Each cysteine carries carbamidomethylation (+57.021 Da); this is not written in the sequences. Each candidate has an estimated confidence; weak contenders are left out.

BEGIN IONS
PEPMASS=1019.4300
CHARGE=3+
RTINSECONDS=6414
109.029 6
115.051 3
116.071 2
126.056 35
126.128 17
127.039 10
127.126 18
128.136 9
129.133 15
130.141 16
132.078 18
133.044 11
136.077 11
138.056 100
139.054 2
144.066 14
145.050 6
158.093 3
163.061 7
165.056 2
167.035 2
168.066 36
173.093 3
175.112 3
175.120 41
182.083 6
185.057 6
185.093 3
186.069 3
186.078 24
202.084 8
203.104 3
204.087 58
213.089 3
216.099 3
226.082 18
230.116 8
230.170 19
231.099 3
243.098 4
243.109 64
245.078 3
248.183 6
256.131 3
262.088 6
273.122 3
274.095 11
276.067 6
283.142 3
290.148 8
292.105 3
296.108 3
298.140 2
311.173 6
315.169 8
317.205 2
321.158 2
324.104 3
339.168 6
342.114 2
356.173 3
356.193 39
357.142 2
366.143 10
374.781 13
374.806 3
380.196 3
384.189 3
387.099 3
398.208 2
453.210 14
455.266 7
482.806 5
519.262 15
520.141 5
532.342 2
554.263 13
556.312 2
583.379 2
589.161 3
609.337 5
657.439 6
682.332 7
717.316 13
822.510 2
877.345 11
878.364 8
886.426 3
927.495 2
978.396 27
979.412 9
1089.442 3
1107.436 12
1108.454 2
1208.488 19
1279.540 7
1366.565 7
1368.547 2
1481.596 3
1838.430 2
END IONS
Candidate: NQIVTATQSN[+0.9840]ICDEDSATETCYTYDR
Assignment confidence: 0.55
Could also be: NQIVTATQ[+0.9840]SNICDEDSATETCYTYDR (0.30); NQIVTATQSNICDEDSATETCYTYDR at M+1 (0.15)
Source protein: Immunoglobulin J chain (JCHAIN, P01591); Precursor neutral mass: 3055.268 Da
Annotation, assuming the first:
175.120	y1
290.148	y2
453.210	y3
554.263	y4
717.316	y5
877.345	y6
978.396	y7
1107.436	y8
1208.488	y9
1279.540	y10
1366.565	y11
1481.596	y12
243.109	b2
356.193	b3
455.266	b4
556.312	b5
158.093	y1-NH3
273.122	y2-NH3
1089.442	y8-H2O
226.082	b2-NH3
339.168	b3-NH3
609.337	b6-H2O
133.044	imm. C(cam)
136.077	imm. Y

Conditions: Species: Homo sapiens. Recorded for this sample: material: induced sputum supernatant. Fragmentation | HCD.